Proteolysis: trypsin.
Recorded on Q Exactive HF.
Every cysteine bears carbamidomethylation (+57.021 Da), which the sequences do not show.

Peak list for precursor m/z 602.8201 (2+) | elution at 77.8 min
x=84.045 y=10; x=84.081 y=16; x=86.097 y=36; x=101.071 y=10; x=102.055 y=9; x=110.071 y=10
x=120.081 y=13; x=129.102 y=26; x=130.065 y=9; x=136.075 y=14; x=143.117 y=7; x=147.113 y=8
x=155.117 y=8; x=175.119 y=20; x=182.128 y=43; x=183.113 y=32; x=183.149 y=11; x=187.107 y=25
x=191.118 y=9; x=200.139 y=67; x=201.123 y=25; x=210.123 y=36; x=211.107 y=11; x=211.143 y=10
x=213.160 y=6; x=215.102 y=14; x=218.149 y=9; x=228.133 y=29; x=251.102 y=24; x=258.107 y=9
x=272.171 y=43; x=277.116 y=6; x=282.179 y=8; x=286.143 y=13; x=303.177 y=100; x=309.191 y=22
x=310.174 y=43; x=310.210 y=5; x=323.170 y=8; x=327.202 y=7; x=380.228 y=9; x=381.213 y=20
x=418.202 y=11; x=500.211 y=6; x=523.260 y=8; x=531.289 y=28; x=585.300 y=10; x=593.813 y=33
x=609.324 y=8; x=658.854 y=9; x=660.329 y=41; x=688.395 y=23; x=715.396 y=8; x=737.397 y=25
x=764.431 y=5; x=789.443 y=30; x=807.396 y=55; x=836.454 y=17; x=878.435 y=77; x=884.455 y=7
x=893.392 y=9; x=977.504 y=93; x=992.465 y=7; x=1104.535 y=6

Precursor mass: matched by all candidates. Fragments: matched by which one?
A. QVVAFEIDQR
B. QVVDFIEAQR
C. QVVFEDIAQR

It's A: QVVAFEIDQR.

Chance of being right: 99%
Ion assignments: [(175.119, "y1"), (303.177, "y2"), (418.202, "y3"), (531.289, "y4"), (660.329, "y5"), (807.396, "y6"), (878.435, "y7"), (977.504, "y8"), (228.133, "b2"), (327.202, "b3"), (210.123, "b2-H2O"), (211.107, "b2-NH3"), (309.191, "b3-H2O"), (310.174, "b3-NH3"), (380.228, "b4-H2O"), (381.213, "b4-NH3"), (884.455, "b8-H2O"), (101.071, "a1"), (200.139, "a2"), (593.813, "precursor-H2O++"), (277.116, "internal FE"), (84.045, "imm. E-H2O"), (86.097, "imm. L/I"), (102.055, "imm. E"), (120.081, "imm. F")]